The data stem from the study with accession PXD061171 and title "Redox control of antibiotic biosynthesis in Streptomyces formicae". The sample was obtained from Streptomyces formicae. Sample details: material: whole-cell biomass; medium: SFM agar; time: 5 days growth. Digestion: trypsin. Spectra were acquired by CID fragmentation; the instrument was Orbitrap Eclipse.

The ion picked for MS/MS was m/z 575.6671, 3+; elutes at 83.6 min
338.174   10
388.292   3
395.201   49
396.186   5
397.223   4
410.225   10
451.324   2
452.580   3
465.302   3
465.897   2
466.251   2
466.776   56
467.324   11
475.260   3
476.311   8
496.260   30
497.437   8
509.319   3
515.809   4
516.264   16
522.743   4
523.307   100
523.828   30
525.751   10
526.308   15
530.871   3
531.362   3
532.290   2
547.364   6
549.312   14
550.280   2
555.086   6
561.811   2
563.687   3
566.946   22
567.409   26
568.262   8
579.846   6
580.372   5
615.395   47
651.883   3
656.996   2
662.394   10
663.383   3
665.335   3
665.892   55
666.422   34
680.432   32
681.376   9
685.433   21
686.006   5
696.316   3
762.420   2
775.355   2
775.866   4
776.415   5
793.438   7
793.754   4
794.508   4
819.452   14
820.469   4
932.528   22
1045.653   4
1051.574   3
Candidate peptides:
- [+304.2071]-LDTQGLILATGYR (prob. 99%)
Modified residues: a TMTpro tag on the N-terminus
Chemical formula: C71[13C]7H130N18[15N]2O23
Precursor error: +0.1 ppm
Intensity explained: 19%
Cleavages seen: 7 of 12
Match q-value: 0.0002
Protein match: L-lysine N6-monooxygenase MbtG (KY5_2922, A0A291Q817)
Neutral mass: 1723.979 Da
Residues the ladder does not order: L1-Q4, L8-A9, Y12-R13
Labelled peaks: 338.174 -> y2; 395.201 -> y3; 397.223 -> y7²⁺; 496.260 -> y4; 550.280 -> y5-NH3; 762.420 -> b4; 776.415 -> y7-NH3; 793.438 -> y7; 819.452 -> b5; 820.469 -> b5 isotope; 932.528 -> b6; 1045.653 -> b7